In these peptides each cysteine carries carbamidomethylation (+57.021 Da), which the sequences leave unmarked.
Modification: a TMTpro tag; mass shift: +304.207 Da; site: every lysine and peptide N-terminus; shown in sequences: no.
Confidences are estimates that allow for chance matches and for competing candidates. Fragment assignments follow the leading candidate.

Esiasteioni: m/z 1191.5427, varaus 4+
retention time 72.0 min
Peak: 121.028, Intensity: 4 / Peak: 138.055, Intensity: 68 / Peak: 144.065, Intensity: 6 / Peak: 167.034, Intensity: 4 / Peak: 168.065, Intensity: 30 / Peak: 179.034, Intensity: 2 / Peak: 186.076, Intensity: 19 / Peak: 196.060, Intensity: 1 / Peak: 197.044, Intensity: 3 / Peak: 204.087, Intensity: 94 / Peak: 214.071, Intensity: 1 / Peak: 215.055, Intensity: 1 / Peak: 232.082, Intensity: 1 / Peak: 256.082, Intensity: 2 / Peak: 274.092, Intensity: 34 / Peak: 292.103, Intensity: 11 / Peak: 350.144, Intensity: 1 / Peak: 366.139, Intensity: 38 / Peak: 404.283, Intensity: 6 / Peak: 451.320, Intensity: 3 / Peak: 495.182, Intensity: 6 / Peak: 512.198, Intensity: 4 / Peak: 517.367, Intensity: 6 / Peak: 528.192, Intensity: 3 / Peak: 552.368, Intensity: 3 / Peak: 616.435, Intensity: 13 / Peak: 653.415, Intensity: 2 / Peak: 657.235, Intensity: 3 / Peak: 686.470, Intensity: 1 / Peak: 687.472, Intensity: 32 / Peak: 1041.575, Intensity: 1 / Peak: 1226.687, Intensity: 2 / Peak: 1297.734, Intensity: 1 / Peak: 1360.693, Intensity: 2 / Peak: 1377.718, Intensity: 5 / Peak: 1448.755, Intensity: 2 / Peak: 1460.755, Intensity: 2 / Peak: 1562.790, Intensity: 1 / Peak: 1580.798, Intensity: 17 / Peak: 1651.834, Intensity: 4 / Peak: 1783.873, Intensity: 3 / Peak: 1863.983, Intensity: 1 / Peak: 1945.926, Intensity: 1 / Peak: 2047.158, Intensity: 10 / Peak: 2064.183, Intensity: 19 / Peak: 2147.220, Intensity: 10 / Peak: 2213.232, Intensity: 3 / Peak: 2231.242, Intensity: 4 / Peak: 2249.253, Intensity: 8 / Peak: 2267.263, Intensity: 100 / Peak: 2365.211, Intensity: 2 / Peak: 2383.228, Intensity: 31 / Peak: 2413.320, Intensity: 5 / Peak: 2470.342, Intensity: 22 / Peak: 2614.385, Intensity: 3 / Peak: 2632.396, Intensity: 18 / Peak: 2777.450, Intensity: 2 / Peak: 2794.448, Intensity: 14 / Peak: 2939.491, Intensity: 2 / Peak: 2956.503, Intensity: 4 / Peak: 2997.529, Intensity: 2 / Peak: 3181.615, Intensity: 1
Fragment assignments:
HexNAc fragment	138.055
HexNAc fragment	144.065
HexNAc-2H2O	168.065
HexNAc-H2O	186.076
HexNAc	204.087
NeuAc-H2O	274.092
NeuAc	292.103
HexHexNAc	366.139
b_1+	404.283
y_1+	451.320
b_2+	517.367
Hex2HexNAc	528.192
y_2+	552.368
b_3+	616.435
y_3+	653.415
HexHexNAcNeuAc	657.235
b_4+	687.472
b_9+	1226.687
b_10+	1297.734
y_10-NH3+	1360.693
y_10+	1377.718
y_11+	1448.755
Y0+	2064.183
Y1+	2267.263
Y2+	2470.342
Y3+	2632.396
Y4+	2794.448
Y5+	2956.503
Potential peptides: {"VLVAPPSEEANTTK with an N-glycan of about 2699 Da, composition not settled": "90%"}

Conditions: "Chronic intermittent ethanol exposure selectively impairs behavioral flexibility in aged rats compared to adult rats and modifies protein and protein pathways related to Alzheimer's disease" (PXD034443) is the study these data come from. Source species: Rattus norvegicus. Sample details: material: hippocampus; time: young adult (8 weeks old at start); tmt mix: ethanol gavage and water gavage rats; fraction: 22. Peptides were produced with trypsin as the protease. Which instrument? Q Exactive HF.